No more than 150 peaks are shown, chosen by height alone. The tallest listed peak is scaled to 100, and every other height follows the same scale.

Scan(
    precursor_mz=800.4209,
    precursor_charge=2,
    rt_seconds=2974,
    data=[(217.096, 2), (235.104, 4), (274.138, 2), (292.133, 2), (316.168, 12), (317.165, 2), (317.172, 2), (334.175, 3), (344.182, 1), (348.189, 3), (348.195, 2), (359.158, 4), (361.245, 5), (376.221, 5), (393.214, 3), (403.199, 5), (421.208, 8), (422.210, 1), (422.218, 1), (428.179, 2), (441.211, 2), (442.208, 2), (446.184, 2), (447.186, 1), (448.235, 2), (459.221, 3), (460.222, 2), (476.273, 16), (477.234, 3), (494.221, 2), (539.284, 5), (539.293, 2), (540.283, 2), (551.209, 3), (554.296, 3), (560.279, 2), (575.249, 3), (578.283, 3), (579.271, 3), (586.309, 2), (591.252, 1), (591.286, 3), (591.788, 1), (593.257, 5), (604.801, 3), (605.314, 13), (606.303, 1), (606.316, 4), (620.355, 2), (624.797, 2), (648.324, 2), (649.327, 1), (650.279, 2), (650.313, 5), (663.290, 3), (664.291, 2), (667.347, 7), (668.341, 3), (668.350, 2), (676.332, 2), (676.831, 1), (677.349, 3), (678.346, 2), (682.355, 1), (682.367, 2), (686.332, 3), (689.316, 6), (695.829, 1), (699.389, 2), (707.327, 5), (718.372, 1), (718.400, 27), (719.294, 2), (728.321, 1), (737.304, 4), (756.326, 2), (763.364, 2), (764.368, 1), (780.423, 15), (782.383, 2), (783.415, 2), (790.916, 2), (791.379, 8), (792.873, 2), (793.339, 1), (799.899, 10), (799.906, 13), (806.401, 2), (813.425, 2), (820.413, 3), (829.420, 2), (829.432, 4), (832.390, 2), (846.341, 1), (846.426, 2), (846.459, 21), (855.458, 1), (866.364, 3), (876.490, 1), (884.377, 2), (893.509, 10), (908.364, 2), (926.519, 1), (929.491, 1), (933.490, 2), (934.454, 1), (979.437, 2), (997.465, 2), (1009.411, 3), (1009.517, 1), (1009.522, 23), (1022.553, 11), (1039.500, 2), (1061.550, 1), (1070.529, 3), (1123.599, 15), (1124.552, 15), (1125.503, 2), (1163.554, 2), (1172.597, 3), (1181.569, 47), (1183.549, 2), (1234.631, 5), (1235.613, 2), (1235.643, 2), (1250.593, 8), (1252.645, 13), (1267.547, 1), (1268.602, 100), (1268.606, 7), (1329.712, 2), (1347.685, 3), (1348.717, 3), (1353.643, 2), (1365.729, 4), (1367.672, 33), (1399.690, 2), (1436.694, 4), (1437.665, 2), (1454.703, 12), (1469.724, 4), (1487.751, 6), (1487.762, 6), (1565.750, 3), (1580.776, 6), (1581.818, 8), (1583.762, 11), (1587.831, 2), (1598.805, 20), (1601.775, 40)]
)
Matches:
- SFIETELLQYTQK (high, 99%)
PTMs: none; Monoisotopic mass: 1598.8192 Da; Intensity explained: 18%; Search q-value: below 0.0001; Observed mass: 1598.827 Da; Order not shown by the fragments: S1-F2, T11-K13
Labelled peaks: y3 (376.22); y4 (539.28); y5 (667.35); y6 (780.42); y7 (893.51); y8 (1022.55); y9 (1123.60); y10 (1252.65); y11 (1365.73); b2 (235.10); b3 (348.19); b4 (477.23); b5 (578.28); b6 (707.33); b7 (820.41); b8 (933.49); b9 (1061.55); y5-NH3 (650.31); y7-NH3 (876.49); y10-H2O (1234.63); y10-NH3 (1235.61); y11-NH3 (1348.72); b2-H2O (217.10); b4-H2O (459.22); b5-H2O (560.28); b6-H2O (689.32); b12-NH3 (1436.69); y4 isotope (540.28); y5 isotope (668.35); y10-H2O isotope (1235.64)

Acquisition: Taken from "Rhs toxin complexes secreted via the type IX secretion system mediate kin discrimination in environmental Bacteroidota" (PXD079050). Organism: Chryseobacterium nematophagum. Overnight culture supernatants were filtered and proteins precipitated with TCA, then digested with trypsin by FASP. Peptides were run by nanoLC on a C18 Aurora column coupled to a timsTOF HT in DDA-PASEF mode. Recorded for this sample: material: culture supernatant (secreted proteins); genotype: wild type; time: overnight culture; extract: TCA precipitation. The peptides result from digestion with trypsin. Data acquired on timsTOF HT.